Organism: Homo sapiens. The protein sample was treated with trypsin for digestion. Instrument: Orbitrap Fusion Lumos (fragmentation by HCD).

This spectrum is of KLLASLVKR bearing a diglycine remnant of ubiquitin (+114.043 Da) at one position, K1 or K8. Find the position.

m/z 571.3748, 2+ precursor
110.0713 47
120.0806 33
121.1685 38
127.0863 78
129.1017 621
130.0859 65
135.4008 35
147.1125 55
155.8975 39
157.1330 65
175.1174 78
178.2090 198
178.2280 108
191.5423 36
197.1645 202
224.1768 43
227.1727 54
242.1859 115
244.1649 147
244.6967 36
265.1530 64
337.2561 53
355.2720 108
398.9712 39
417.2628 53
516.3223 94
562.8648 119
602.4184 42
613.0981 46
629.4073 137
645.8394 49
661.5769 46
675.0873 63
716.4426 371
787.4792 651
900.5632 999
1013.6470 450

The signal assigned to y_6+ at 787.4792, y_7+ at 900.5632 and y_8+ at 1013.6470 is compatible with K8 and not with K1. Localized to K8: KLLASLVK[+114.0429]R.

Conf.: very strong
Ions assigned: 175.1174 -> y_1+, 417.2628 -> y_2+, 516.3223 -> y_3+, 629.4073 -> y_4+, 716.4426 -> y_5+, 787.4792 -> y_6+, 900.5632 -> y_7+, 1013.6470 -> y_8+, 242.1859 -> b_2+, 355.2720 -> b_3+, 224.1768 -> b_2-H2O+, 337.2561 -> b_3-H2O+, 562.8648 -> prec-NH3++